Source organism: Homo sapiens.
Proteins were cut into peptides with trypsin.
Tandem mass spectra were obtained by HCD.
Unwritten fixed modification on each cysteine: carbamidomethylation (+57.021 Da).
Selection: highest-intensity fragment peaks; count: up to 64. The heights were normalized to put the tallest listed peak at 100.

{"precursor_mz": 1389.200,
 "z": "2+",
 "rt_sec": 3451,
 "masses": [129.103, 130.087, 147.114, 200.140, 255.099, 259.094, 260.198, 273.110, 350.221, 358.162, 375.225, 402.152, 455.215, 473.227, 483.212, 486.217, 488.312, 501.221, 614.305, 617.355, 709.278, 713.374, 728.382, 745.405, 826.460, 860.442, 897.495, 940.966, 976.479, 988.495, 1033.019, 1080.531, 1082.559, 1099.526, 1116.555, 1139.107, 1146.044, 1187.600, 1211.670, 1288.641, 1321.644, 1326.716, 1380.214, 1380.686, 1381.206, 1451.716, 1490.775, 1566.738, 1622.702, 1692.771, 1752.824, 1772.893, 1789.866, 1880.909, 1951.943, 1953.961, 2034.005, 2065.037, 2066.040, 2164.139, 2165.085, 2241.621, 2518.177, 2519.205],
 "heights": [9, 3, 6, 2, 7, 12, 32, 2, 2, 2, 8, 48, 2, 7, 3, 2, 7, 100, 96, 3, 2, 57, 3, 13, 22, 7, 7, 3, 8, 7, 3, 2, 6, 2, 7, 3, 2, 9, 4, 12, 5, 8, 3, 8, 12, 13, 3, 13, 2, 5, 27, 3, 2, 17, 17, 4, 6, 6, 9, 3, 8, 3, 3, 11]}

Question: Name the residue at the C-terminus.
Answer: Residue: lysine (K).

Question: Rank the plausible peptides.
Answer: (+42.01)-TEEVIVIAKWDYTAQQDQELDIK
Confidence in the match: 99%

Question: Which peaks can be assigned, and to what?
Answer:
129.103,y1-H2O
130.087,y1-NH3
147.114,y1
200.140,internal AK
255.099,b2-H2O
259.094,internal EE
260.198,y2
273.110,b2
358.162,internal EEV
375.225,y3
402.152,b3
473.227,a4
483.212,b4-H2O
488.312,y4
501.221,b4
614.305,b5
617.355,y5
713.374,b6
728.382,y6-NH3
745.405,y6
826.460,b7
860.442,y7
897.495,b8
940.966,y15++
976.479,y16++
988.495,y8
1033.019,y17++
1082.559,y18++
1099.526,y9-NH3
1116.555,y9
1139.107,y19++
1187.600,y10
1211.670,b10
1288.641,y11
1326.716,b11
1380.214,precursor-H2O++
1380.686,precursor-NH3++
1451.716,y12
1566.738,y13
1752.824,y14
1772.893,b15-NH3
1880.909,y15
1951.943,y16
2065.037,y17
2066.040,y17 M+1
2518.177,b21

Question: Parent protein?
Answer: Cytoplasmic protein NCK2 (NCK2, O43639), residues 2 to 24.

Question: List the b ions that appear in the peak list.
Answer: b2, b3, b4, b5, b6, b7, b8, b10, b11 and b21.

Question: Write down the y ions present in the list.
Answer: y1, y2, y3, y4, y5, y6, y7, y8, y9, y10, y11, y12, y13, y14, y15, y16, y17, y18 and y19.